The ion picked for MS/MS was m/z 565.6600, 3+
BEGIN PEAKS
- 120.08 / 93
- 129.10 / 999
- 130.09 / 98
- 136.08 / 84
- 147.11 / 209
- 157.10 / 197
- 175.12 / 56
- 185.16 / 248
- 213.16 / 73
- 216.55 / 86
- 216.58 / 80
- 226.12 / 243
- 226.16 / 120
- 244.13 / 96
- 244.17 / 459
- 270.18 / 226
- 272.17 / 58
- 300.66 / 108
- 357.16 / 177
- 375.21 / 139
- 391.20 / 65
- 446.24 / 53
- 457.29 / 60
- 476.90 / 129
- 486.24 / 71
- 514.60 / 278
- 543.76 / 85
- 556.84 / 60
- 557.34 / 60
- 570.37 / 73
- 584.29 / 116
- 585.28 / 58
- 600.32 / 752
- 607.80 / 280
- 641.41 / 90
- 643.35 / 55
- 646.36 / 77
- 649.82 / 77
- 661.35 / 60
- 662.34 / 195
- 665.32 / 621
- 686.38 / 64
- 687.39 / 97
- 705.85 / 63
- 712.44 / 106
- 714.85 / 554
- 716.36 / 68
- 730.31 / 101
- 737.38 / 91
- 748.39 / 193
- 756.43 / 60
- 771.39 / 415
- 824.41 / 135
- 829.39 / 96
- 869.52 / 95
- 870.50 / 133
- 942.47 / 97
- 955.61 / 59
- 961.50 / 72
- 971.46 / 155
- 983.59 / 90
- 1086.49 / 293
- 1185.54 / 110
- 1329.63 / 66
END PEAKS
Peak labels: {"129.10": "y1-H2O", "130.09": "y1-NH3", "147.11": "y1", "391.20": "b7-H2O²⁺", "457.29": "y4", "570.37": "y5", "585.28": "b5", "641.41": "y6", "712.44": "y7"}
Sequence: QRDANLTALAAIGPRK
How sure: 85%
Next best: QRDANLTALAAIGRPK (5%)
Elemental formula: C72H127N25O22; Theoretical neutral mass: 1693.9588 Da; Matched intensity: 17%; Cleavages seen: 6 of 15; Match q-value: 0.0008; Source protein: TATA-box binding protein associated factor 4 (Taf4, E9QAP7); Location: 958-973

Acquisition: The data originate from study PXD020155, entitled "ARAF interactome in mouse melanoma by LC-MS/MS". Organism: Mus musculus. Protein digestion was performed with trypsin. Note that the data were acquired on Q Exactive HF-X with HCD fragmentation.